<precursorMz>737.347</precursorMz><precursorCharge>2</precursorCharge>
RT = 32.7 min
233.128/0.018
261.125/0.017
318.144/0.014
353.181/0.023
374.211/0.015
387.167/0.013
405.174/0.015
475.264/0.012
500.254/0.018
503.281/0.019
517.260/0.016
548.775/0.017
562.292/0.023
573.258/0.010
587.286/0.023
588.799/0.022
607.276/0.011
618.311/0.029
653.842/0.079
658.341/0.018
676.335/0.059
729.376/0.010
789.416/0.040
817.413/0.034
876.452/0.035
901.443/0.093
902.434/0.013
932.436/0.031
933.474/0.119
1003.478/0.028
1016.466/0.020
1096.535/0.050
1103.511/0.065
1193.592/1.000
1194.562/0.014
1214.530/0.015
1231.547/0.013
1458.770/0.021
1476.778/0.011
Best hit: AVMLELEDDEGPR
ID confidence: 60%
Alternatives: nothing close
Neutral mass: 1472.679 Da
Peak identities:
233.128/0.018 <n/a>
261.125/0.017 <n/a>
318.144/0.014 <n/a>
353.181/0.023 <n/a>
374.211/0.015 <n/a>
387.167/0.013 <n/a>
405.174/0.015 <n/a>
475.264/0.012 <n/a>
500.254/0.018 <n/a>
503.281/0.019 <n/a>
517.260/0.016 <n/a>
548.775/0.017 <n/a>
562.292/0.023 <n/a>
573.258/0.010 <y5>
587.286/0.023 <n/a>
588.799/0.022 <n/a>
607.276/0.011 <n/a>
618.311/0.029 <n/a>
653.842/0.079 <n/a>
658.341/0.018 <n/a>
676.335/0.059 <n/a>
729.376/0.010 <n/a>
789.416/0.040 <n/a>
817.413/0.034 <n/a>
876.452/0.035 <n/a>
901.443/0.093 <b8>
902.434/0.013 <n/a>
932.436/0.031 <n/a>
933.474/0.119 <n/a>
1003.478/0.028 <n/a>
1016.466/0.020 <b9>
1096.535/0.050 <n/a>
1103.511/0.065 <n/a>
1193.592/1.000 <n/a>
1194.562/0.014 <n/a>
1214.530/0.015 <n/a>
1231.547/0.013 <n/a>
1458.770/0.021 <n/a>
1476.778/0.011 <n/a>

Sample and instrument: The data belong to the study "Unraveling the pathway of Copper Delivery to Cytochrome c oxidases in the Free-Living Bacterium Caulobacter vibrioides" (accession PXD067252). Taxon: Caulobacter vibrioides NA1000. Sample conditions: strain: NA1000; material: whole cells. enzyme=trypsin. Instrument of acquisition: timsTOF Pro.